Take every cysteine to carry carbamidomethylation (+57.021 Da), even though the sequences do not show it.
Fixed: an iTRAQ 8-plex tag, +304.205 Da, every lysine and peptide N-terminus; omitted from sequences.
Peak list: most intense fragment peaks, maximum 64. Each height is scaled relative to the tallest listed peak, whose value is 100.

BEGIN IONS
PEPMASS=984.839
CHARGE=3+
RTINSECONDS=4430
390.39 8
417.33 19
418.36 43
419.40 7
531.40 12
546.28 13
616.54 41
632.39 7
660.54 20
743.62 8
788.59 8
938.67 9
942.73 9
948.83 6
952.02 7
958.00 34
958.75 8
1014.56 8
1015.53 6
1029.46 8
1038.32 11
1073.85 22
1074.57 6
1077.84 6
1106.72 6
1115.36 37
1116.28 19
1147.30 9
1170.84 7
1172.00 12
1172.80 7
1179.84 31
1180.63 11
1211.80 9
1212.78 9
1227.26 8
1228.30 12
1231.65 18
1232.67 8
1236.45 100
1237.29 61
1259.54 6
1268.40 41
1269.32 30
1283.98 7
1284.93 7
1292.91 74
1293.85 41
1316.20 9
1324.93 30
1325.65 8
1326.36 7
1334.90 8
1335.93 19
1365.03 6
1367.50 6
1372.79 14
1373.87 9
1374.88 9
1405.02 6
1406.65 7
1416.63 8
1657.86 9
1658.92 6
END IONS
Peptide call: ILEM[+15.9949]AQANSAGISDTVSRLEENQR
Estimated probability: 0.99
Mods: oxidation on M4
Elemental formula: C114[13C]7H206N37[15N]O45S
Monoisotopic mass: 2951.4925 Da
Share of listed intensity explained: 34%
Bond coverage: 12 of 23
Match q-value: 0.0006
Source protein: Golgin subfamily A member 4 (Golga4, Q5U4E6)
Observed mass: 2951.495 Da
Marked peaks:
m/z 390.39: a1
m/z 417.33: y3
m/z 418.36: b1
m/z 419.40: b1 13C
m/z 531.40: b2
m/z 546.28: y4
m/z 616.54: y10 2+
m/z 632.39: a3
m/z 660.54: b3
m/z 788.59: y6
m/z 938.67: y17 2+
m/z 1014.56: y8-NH3
m/z 1015.53: y8-NH3 13C
m/z 1038.32: y19 2+
m/z 1073.85: y20 2+
m/z 1147.30: y21 2+
m/z 1211.80: y22 2+
m/z 1231.65: y10
m/z 1232.67: y10 13C
m/z 1268.40: y23 2+
m/z 1325.65: b22 2+
m/z 1406.65: b11
m/z 1416.63: y12-NH3
m/z 1657.86: y15-NH3
m/z 1658.92: y15-NH3 13C

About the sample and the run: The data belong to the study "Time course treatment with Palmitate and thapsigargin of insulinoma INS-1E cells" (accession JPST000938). Origin (species): Rattus rattus. The sample: material: INS-1E insulinoma cells; strain: INS-1E. For digestion, trypsin was used. Acquisition details: instrument LTQ Orbitrap Velos, fragmentation CID. The fragment scans are low resolution (about ±0.5 m/z).